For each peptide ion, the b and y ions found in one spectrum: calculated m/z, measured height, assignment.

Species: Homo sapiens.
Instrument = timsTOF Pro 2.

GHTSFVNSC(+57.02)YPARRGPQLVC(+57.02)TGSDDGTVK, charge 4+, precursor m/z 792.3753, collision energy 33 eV
Mz=296.135 RelativeIntensity=100 ann=b3 | Mz=383.167 RelativeIntensity=68 ann=b4 | Mz=404.250 RelativeIntensity=61 ann=y4 | Mz=519.277 RelativeIntensity=36 ann=y5 | Mz=530.236 RelativeIntensity=65 ann=b5 | Mz=629.304 RelativeIntensity=65 ann=b6 | Mz=958.453 RelativeIntensity=74 ann=b17 2+ | Mz=1014.995 RelativeIntensity=39 ann=b18 2+ |
Mz=1039.436 RelativeIntensity=44 ann=y10 | Mz=1138.505 RelativeIntensity=34 ann=y11

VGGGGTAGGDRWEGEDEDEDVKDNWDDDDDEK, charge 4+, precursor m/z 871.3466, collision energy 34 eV
Mz=328.162 RelativeIntensity=51 ann=b5 | Mz=443.212 RelativeIntensity=100 ann=b11 2+ | Mz=500.246 RelativeIntensity=65 ann=b7 | Mz=995.388 RelativeIntensity=73 ann=b20 2+ | Mz=1266.439 RelativeIntensity=49 ann=y10

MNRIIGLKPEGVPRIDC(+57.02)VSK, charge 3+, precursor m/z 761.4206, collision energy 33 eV
Mz=463.784 RelativeIntensity=65 ann=b8 2+ | Mz=493.244 RelativeIntensity=50 ann=y4 | Mz=565.803 RelativeIntensity=100 ann=y10 2+ | Mz=576.832 RelativeIntensity=54 ann=b10 2+ | Mz=678.851 RelativeIntensity=83 ann=y12 2+ | Mz=685.381 RelativeIntensity=22 ann=b6 | Mz=721.355 RelativeIntensity=30 ann=y6 | Mz=798.465 RelativeIntensity=44 ann=b7 |
Mz=799.440 RelativeIntensity=14 ann=y14 2+ | Mz=895.509 RelativeIntensity=54 ann=b16 2+ | Mz=926.560 RelativeIntensity=48 ann=b8 | Mz=941.035 RelativeIntensity=54 ann=y17 2+ | Mz=974.509 RelativeIntensity=6 ann=y8 | Mz=1068.574 RelativeIntensity=62 ann=b19 2+ | Mz=1130.599 RelativeIntensity=46 ann=y10

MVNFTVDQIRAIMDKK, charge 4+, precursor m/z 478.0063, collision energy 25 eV
Mz=275.208 RelativeIntensity=53 ann=y2 | Mz=345.159 RelativeIntensity=100 ann=b3 | Mz=431.252 RelativeIntensity=52 ann=y7 2+ | Mz=487.794 RelativeIntensity=81 ann=y8 2+ | Mz=521.275 RelativeIntensity=49 ann=y4 | Mz=551.824 RelativeIntensity=51 ann=y9 2+ | Mz=609.337 RelativeIntensity=41 ann=y10 2+ | Mz=634.359 RelativeIntensity=41 ann=y5 |
Mz=658.871 RelativeIntensity=33 ann=y11 2+ | Mz=705.396 RelativeIntensity=32 ann=y6 | Mz=709.395 RelativeIntensity=71 ann=y12 2+ | Mz=782.929 RelativeIntensity=54 ann=y13 2+ | Mz=861.497 RelativeIntensity=14 ann=y7 | Mz=889.485 RelativeIntensity=29 ann=y15 2+ | Mz=1275.651 RelativeIntensity=21 ann=b11 | Mz=1417.783 RelativeIntensity=5 ann=y12

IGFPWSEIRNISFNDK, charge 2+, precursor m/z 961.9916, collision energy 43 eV
Mz=318.181 RelativeIntensity=77 ann=b3 | Mz=376.183 RelativeIntensity=90 ann=y3 | Mz=415.234 RelativeIntensity=89 ann=b4 | Mz=523.251 RelativeIntensity=90 ann=y4 | Mz=610.283 RelativeIntensity=82 ann=y5 | Mz=688.345 RelativeIntensity=36 ann=b6 | Mz=723.367 RelativeIntensity=29 ann=y6 | Mz=817.388 RelativeIntensity=31 ann=b7 |
Mz=837.410 RelativeIntensity=58 ann=y7 | Mz=930.472 RelativeIntensity=56 ann=b8 | Mz=993.511 RelativeIntensity=40 ann=y8 | Mz=1086.573 RelativeIntensity=100 ann=b9 | Mz=1106.595 RelativeIntensity=39 ann=y9 | Mz=1200.616 RelativeIntensity=7 ann=b10 | Mz=1235.638 RelativeIntensity=8 ann=y10 | Mz=1313.700 RelativeIntensity=39 ann=b11 |
Mz=1322.670 RelativeIntensity=42 ann=y11 | Mz=1400.732 RelativeIntensity=26 ann=b12 | Mz=1508.749 RelativeIntensity=44 ann=y12 | Mz=1547.801 RelativeIntensity=47 ann=b13 | Mz=1605.802 RelativeIntensity=56 ann=y13

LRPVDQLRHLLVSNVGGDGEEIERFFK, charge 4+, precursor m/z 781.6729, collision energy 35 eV
Mz=270.192 RelativeIntensity=50 ann=b2 | Mz=299.179 RelativeIntensity=100 ann=y4 2+ | Mz=355.203 RelativeIntensity=61 ann=b6 2+ | Mz=420.242 RelativeIntensity=30 ann=y6 2+ | Mz=484.764 RelativeIntensity=58 ann=y7 2+ | Mz=558.325 RelativeIntensity=50 ann=b9 2+ | Mz=577.796 RelativeIntensity=72 ann=y9 2+ | Mz=581.341 RelativeIntensity=54 ann=b5 |
Mz=597.351 RelativeIntensity=39 ann=y4 | Mz=635.309 RelativeIntensity=60 ann=y10 2+ | Mz=671.409 RelativeIntensity=56 ann=b11 2+ | Mz=692.331 RelativeIntensity=55 ann=y12 2+ | Mz=709.399 RelativeIntensity=64 ann=b6 | Mz=720.944 RelativeIntensity=27 ann=b12 2+ | Mz=726.393 RelativeIntensity=41 ann=y5 | Mz=741.865 RelativeIntensity=51 ann=y13 2+ |
Mz=764.460 RelativeIntensity=18 ann=b13 2+ | Mz=821.481 RelativeIntensity=58 ann=b14 2+ | Mz=839.477 RelativeIntensity=44 ann=y6 | Mz=842.402 RelativeIntensity=22 ann=y15 2+ | Mz=871.015 RelativeIntensity=24 ann=b15 2+ | Mz=899.526 RelativeIntensity=38 ann=b16 2+ | Mz=928.037 RelativeIntensity=59 ann=b17 2+ | Mz=968.520 RelativeIntensity=34 ann=y7 |
Mz=985.550 RelativeIntensity=32 ann=b18 2+ | Mz=1005.021 RelativeIntensity=65 ann=y18 2+ | Mz=1014.061 RelativeIntensity=61 ann=b19 2+ | Mz=1097.563 RelativeIntensity=9 ann=y8 | Mz=1154.584 RelativeIntensity=47 ann=y9 | Mz=1269.611 RelativeIntensity=13 ann=y10 | Mz=1383.654 RelativeIntensity=21 ann=y12